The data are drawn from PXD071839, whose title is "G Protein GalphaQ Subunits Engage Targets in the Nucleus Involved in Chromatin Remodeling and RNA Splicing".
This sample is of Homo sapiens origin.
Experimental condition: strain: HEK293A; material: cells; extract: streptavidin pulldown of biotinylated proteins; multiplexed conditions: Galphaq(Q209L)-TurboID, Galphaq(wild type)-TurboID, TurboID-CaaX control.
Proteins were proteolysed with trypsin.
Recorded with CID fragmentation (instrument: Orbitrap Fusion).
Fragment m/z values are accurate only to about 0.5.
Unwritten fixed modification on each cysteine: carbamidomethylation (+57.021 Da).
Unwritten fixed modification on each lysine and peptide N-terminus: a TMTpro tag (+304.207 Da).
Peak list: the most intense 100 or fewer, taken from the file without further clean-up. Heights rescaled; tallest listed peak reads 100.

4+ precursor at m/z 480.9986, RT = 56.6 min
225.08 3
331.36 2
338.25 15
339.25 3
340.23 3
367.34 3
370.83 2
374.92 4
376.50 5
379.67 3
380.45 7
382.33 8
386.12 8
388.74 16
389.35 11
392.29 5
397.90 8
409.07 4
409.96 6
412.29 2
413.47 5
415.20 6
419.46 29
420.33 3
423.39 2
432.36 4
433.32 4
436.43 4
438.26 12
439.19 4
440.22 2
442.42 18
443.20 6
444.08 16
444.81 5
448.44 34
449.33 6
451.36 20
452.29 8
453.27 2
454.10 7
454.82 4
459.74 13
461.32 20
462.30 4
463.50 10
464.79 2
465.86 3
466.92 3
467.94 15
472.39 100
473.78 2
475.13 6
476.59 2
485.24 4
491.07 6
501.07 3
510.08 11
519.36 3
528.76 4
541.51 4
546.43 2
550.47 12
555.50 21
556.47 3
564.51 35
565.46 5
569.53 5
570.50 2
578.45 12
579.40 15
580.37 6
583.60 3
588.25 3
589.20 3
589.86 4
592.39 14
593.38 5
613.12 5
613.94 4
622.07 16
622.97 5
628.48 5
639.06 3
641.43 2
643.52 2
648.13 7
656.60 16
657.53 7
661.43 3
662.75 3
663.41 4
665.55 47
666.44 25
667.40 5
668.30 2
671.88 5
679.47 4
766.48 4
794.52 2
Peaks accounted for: 338.25: y2; 392.29: b1; 397.90: y6 2+; 419.46: b9 3+; 444.08: y11 3+; 448.44: b10 3+; 451.36: y3; 461.32: b2-H2O; 462.30: b2-H2O M+1; 510.08: y8 2+; 555.50: b8-H2O 2+; 564.51: b8 2+ or a3; 578.45: y9 2+; 579.40: y4; 580.37: y4 M+1; 592.39: b3; 593.38: b3 M+1; 622.07: y10 2+; 665.55: y11 2+; 666.44: y5; 667.40: y5 M+1; 679.47: b4; 766.48: b5; 794.52: y6
Candidate sequences:
* SSLSSHSHQSQIYR	very strong, 99%
Calculated mass: 1919.9774 Da
Cleavages seen: 10 of 13
Protein match: Protein transport protein Sec16A (SEC16A, O15027)
Protein positions: 1368-1381
Protein's organism: Homo sapiens
Precursor neutral mass: 1919.965 Da
Residues the ladder does not order: S2-L3, S7-H8, Y13-R14